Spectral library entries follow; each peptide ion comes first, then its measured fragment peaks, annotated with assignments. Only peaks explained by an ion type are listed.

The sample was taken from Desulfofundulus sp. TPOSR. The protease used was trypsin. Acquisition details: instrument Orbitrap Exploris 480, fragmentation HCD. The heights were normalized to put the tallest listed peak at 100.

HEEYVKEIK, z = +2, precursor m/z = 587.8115
110.072(100) = immonium H
129.103(48) = y1-H2O
130.087(15) = y1-NH3
147.113(37) = y1
239.115(16) = a2
249.099(8) = b2-H2O
260.198(33) = y2
267.110(45) = b2
371.231(7) = y3-H2O
378.144(12) = b3-H2O
389.243(9) = y3
396.152(12) = b3
449.211(13) = b7-H2O^2+
458.213(24) = b7^2+
514.760(17) = b8^2+
517.333(9) = y4
559.217(19) = b4
578.802(15) = precursor-H2O^2+
630.288(11) = a5
658.284(31) = b5
779.474(9) = y6
786.378(8) = b6
897.415(27) = b7-H2O
908.511(36) = y7
915.429(20) = b7
1028.508(13) = b8
1037.558(36) = y8
Chance of being right: 99%